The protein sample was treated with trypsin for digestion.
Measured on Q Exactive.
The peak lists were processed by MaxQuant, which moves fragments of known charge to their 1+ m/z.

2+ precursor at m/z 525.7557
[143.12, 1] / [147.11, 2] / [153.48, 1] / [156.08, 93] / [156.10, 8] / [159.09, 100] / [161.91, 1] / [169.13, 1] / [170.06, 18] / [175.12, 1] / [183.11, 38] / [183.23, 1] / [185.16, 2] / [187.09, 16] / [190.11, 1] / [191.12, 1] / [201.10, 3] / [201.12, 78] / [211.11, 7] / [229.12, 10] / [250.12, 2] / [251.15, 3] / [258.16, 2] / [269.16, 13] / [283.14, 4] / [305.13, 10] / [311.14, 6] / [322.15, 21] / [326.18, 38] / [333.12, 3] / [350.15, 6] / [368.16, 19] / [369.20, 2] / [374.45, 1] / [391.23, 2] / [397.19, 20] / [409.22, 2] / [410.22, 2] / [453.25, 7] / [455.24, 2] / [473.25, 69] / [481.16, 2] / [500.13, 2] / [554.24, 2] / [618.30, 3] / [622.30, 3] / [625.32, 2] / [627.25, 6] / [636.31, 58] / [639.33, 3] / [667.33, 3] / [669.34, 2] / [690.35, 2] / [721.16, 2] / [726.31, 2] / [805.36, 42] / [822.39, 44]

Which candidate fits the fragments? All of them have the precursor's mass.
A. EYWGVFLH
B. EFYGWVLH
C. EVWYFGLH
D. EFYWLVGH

C, i.e. EVWYFGLH.

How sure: secure, 99%
Peak annotations:
| m/z | ion |
|---|---|
| 159.09 | immonium W |
| 156.08 | y1 |
| 201.12 | a2 |
| 473.25 | y4 |
| 636.31 | y5 |
| 822.39 | y6 |
| 326.18 | y3 |
| 322.15 | internal-WY-CO |
| 397.19 | b3-H2O |
| 368.16 | internal-YFG |
| 269.16 | y2 |
| 229.12 | b2 |
| 211.11 | b2-H2O |
| 350.15 | internal-WY |
| 311.14 | internal-YF |
| 283.14 | internal-YF-CO |
| 251.15 | y2-H2O |
| 554.24 | internal-WYFG |
| 455.24 | y4-H2O |